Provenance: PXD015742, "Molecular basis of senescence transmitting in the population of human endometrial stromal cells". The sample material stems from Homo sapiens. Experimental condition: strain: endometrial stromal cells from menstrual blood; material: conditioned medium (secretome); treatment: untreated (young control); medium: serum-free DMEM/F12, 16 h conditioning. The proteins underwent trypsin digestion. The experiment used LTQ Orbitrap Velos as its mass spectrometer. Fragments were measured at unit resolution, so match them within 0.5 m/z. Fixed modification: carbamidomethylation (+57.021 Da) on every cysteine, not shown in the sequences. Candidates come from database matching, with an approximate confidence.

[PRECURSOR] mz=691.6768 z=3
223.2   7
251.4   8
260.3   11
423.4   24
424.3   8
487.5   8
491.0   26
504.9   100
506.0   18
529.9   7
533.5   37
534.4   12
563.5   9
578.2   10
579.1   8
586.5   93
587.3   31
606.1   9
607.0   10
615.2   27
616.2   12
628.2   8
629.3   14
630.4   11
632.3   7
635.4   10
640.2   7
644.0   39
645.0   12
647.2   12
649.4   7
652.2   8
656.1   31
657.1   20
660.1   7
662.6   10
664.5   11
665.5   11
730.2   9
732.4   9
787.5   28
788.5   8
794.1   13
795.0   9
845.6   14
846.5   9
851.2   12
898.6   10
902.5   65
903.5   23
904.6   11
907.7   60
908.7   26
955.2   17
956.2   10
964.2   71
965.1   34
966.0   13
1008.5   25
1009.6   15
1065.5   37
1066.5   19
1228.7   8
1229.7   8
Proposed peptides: {"LRPMSM(ox)LYYDDGQNIIK": "70%", "LRPM(ox)SMLYYDDGQNIIK": "30%"}
Too few site-determining ions to place the modification firmly.
Source protein: Inhibin beta A chain (INHBA, P08476) | Species: Homo sapiens
Annotated peaks (best match):
260.3: y2
423.4: b7^2
487.5: y4
504.9: b8^2
533.5: y9^2
586.5: b9^2
644.0: b10^2
730.2: b12^2
732.4: b6
787.5: y7
794.1: b13^2
845.6: b7 or y14-17^2
851.2: b14^2
898.6: b15-18^2
902.5: y8 or y15^2
907.7: b15^2
955.2: b16-18^2
964.2: b16^2
1008.5: b8
1009.6: b8+i
1065.5: y9
1066.5: y9+i
1228.7: y10
1229.7: y10+i